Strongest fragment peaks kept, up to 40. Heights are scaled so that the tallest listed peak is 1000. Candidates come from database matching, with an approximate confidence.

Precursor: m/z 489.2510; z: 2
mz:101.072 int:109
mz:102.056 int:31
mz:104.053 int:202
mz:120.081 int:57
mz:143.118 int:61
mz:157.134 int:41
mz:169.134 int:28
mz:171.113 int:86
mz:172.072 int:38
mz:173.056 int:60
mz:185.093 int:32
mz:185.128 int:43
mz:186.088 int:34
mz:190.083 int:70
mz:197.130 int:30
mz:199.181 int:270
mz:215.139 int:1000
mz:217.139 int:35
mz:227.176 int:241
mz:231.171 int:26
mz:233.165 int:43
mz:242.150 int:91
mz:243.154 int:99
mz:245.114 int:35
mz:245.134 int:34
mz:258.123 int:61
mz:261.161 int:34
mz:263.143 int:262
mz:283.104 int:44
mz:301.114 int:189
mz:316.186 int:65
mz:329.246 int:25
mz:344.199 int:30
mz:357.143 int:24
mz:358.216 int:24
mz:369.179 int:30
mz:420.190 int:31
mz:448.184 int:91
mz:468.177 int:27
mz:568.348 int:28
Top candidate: DGQFITTPV
Estimated confidence: almost certain
Competing matches: none
PTMs: none; Monoisotopic mass: 976.4866 Da; Mass error: +0.9 ppm; Explained intensity: 47%; Bonds covered: 5 of 8; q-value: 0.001; Taxon: Marchantia polymorpha; Neutral mass: 976.487 Da; Residues whose order the peaks leave open: D1-G2, I5-T6, P8-V9
Peaks accounted for: 101.072: imm. Q; 120.081: imm. F; 173.056: b2; 186.088: internal GQ; 197.130: y2-H2O; 215.139: y2; 233.165: internal FI-CO; 261.161: internal FI; 283.104: b3-H2O; 301.114: b3; 316.186: y3; 420.190: a4; 448.184: b4

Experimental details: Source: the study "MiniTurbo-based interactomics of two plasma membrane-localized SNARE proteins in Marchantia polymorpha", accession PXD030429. Taxon: Marchantia polymorpha. The enzyme used for digestion was trypsin. Run on Q Exactive, fragmented with HCD.